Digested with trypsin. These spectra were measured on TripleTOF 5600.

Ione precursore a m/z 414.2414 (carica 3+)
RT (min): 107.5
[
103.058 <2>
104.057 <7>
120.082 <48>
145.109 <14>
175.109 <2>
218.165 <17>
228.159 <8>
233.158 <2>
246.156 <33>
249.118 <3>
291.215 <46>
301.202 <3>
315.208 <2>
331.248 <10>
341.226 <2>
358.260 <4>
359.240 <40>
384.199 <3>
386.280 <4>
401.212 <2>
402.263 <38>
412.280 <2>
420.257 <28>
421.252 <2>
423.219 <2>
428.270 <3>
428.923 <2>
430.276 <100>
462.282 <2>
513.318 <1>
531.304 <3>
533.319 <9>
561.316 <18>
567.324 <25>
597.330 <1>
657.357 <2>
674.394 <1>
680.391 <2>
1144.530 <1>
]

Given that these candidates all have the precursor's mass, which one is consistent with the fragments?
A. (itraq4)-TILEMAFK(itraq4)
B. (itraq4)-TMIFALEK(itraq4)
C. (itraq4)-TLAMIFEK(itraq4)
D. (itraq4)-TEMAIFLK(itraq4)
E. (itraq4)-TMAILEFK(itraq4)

Option: C; peptide: (itraq4)-TLAMIFEK(itraq4). In terms of matched b and y ions, the counts are 3 for A, 3 for B, 8 for C, 2 for D and 5 for E.

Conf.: 99%
Ions assigned:
120.082  Imm-F
145.109  whole tag
246.156  b_1
291.215  y_1
331.248  a_2
341.226  b_2-18
359.240  b_2
420.257  y_2
430.276  b_3
533.319  a_4
561.316  b_4
567.324  y_3
674.394  b_5